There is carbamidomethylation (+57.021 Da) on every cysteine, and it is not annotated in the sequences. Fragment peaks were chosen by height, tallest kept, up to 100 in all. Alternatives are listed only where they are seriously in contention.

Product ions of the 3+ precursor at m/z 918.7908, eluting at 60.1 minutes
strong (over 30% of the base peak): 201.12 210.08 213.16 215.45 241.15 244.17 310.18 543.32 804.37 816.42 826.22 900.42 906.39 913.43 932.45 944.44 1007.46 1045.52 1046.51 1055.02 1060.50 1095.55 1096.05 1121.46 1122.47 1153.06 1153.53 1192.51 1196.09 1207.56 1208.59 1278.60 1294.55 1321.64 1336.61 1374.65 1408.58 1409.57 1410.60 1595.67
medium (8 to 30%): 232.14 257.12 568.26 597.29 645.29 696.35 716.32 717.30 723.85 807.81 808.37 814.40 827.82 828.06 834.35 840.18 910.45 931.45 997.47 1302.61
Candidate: ISYSNPVRQPLYEFEDCLGGGKPK
Reliability: 0.90
Next best: none close
PTMs: only the fixed ones; Molecular formula: C123H188N32O38S; Error: +0.8 ppm; Cleavages seen: 12 of 23; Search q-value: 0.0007; Measured neutral mass: 2753.351 Da; Residues the ladder does not order: I1-S2, S4-N5, P6-V7, R8-Q9, P10-Y12, C17-L18, G19-K22, P23-K24
Fragment matches: y2 244.17; y6 543.32; y8 816.42; y9 931.45; y10 1060.50; y11 1207.56; y12 1336.61; y17++ 997.47; y19++ 1095.55; y21++ 1196.09; b2 201.12; b9 1045.52; y16-H2O++ 910.45; b6-NH3 645.29; y19++ 13C 1096.05

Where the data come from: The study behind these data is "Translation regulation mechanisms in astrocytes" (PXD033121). The sample analysed here came from Mus musculus. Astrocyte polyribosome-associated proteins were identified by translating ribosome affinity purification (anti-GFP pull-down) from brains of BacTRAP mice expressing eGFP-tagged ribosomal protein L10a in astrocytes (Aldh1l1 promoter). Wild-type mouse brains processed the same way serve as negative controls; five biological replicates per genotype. Proteins were digested with trypsin. Acquisition details: instrument Q Exactive HF, fragmentation HCD.